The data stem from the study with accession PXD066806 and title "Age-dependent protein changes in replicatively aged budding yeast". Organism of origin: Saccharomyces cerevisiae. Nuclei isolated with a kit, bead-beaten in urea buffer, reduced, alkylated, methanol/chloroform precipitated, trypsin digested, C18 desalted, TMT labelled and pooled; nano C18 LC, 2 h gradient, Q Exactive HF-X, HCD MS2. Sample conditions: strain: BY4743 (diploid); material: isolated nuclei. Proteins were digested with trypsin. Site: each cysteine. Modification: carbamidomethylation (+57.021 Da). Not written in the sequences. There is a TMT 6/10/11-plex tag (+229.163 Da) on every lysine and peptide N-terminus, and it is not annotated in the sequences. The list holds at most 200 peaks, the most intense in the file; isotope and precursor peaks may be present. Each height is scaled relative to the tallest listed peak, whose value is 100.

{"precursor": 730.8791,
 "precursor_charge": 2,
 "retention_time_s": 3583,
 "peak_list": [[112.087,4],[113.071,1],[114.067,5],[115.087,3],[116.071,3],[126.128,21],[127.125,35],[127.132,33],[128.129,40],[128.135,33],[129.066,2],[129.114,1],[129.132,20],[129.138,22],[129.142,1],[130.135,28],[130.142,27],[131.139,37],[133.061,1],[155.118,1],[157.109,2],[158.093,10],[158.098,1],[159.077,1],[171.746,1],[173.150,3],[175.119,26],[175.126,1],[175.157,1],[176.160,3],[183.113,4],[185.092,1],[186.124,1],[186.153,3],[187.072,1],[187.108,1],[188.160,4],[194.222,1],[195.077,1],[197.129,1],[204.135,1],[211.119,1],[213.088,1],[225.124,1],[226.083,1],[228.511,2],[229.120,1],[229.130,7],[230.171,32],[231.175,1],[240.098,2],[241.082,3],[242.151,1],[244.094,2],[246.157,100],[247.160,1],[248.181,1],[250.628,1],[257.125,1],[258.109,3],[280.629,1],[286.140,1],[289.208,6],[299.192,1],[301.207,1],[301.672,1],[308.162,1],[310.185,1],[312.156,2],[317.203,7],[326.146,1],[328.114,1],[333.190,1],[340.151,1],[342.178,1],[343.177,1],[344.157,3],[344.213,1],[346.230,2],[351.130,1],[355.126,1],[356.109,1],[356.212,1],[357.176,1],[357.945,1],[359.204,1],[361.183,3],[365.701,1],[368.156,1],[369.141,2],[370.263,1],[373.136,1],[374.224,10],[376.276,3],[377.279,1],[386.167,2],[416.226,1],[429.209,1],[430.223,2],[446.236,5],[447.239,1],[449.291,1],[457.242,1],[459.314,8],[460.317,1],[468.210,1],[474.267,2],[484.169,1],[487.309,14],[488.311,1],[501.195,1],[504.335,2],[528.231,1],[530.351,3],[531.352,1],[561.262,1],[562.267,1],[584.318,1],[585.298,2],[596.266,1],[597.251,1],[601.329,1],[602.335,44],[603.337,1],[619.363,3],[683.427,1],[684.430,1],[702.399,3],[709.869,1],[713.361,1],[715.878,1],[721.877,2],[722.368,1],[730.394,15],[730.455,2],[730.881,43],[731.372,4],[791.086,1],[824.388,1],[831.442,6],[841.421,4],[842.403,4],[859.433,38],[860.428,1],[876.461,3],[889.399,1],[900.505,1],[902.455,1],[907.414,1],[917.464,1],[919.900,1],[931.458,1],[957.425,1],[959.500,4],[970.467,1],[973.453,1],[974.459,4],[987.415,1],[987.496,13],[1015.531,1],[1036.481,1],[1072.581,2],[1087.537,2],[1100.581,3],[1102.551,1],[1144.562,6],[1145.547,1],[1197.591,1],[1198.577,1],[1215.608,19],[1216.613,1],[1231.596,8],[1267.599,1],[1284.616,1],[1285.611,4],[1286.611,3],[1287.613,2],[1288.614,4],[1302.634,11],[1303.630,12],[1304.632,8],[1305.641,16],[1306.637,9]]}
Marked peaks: y1 +R = 175.119; y2 +A = 246.157; y3 +D = 361.183; y4 +L = 474.267; y7++ +QEQ = 430.223; y8 +D = 974.459; y9 +L = 1087.537; y10 +G = 1144.562; b1 +S = 317.203; b2 +G = 374.224; b3 +L = 487.309; b4 +D = 602.335; b6 +QE = 859.433; b7 +Q = 987.496; b8 +L = 1100.581; b9 +D = 1215.608; y1-H2O = 157.109; y1-NH3 = 158.093; y2-NH3 = 229.130; y3-NH3 = 344.157; y4-NH3 = 457.242; y5-NH3 = 585.298; y8-NH3 = 957.425; b2-H2O = 356.212; b6-H2O = 841.421; b6-NH3 = 842.403; b7-NH3 = 970.467; b9-H2O = 1197.591; b9-NH3 = 1198.577; a1 = 289.208; a2 = 346.230; a3 = 459.314; a6 = 831.442; a7 = 959.500; a8 = 1072.581; p-H2O++ = 721.877; p-NH3++ = 722.368; p++ = 730.881; DA-CO internal = 159.077; DA internal = 187.072; LD internal = 229.120; QE-H2O internal = 240.098; QL internal = 242.151; DQ internal = 244.094; QE internal = 258.109; GLD internal = 286.140; DQE-H2O internal = 355.126; LDQ internal = 357.176; QEQ-H2O internal = 368.156; DQE internal = 373.136; QEQ internal = 386.167; DQEQ internal = 501.195; immonium R-NH3 = 112.087; immonium R = 129.114; tag ion = 230.171; reporter ion = 126.128; reporter ion = 127.125; reporter ion = 127.132; reporter ion = 128.129; reporter ion = 128.135; reporter ion = 129.132; reporter ion = 129.138; reporter ion = 129.142; reporter ion = 130.135; reporter ion = 130.142; reporter ion = 131.139; tag ion isotope = 231.175; y2 isotope = 247.160; a3 isotope = 460.317; b3 isotope = 488.311; b4 isotope = 603.337; b6 isotope = 860.428; b9 isotope = 1216.613
Candidate: SGLDQEQLDAR
Probability: 0.99
Modified residues: only the fixed ones
Molecular formula: C57[13C]4H102N17[15N]O23
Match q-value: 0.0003
Neutral mass: 1459.744 Da
Order not fixed by the main ion series: Q5-E6